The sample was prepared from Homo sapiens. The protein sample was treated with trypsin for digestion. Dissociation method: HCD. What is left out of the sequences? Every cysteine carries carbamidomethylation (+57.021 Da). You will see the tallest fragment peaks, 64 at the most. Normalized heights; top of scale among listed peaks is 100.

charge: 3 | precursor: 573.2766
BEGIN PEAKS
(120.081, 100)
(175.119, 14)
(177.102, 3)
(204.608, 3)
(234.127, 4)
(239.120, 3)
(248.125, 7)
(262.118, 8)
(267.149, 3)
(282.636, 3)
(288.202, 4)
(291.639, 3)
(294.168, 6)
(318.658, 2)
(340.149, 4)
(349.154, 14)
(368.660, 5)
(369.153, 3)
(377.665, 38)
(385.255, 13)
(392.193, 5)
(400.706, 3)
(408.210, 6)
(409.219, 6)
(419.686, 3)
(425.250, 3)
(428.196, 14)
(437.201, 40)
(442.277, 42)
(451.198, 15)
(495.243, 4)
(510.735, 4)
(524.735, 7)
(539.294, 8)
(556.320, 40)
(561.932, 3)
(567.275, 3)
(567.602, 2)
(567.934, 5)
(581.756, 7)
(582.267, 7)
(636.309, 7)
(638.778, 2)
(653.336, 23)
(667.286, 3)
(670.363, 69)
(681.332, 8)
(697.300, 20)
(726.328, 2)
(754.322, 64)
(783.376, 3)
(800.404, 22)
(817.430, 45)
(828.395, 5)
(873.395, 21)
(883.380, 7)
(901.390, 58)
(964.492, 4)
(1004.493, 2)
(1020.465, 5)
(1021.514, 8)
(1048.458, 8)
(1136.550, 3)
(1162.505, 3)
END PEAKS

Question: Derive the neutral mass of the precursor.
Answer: The m/z less the proton mass (1.00728), all multiplied by 3, is 1716.808 Da.

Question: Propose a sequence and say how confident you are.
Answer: RHNSSDGFFNNGPLR (confident, 99%)

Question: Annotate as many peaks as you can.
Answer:
mz,ion
120.08,imm. F
670.36,y(6)
754.32,b(7)
901.39,b(8)
817.43,y(7)
442.28,y(4)
556.32,y(5)
377.67,b(7)++
653.34,y(6)-NH3
800.40,y(7)-NH3
873.40,a(8)
697.30,b(6)
451.20,b(8)++
175.12,y(1)
349.15,b(6)++
385.26,y(3)
539.29,y(5)-NH3
262.12,int(FN)
1048.46,b(9)
1021.51,y(9)
581.76,b(10)++
524.74,b(9)++
883.38,b(8)-H2O
248.13,b(4)++
294.17,b(2)
409.22,y(7)++
408.21,b(3)
368.66,b(7)-H2O++
1020.47,a(9)
495.24,b(4)
964.49,y(8)
288.20,y(2)
340.15,b(6)-H2O++
369.15,b(7)-NH3++
400.71,y(7)-NH3++
282.64,b(5)-H2O++
239.12,b(4)-H2O++
291.64,b(5)++
1162.51,b(10)
425.25,y(4)-NH3
567.28,parent-H2O+++
204.61,b(3)++
667.29,b(12)++
1136.55,y(10)
638.78,b(11)++
567.60,parent-NH3+++
1004.49,y(9)-NH3
726.33,a(7)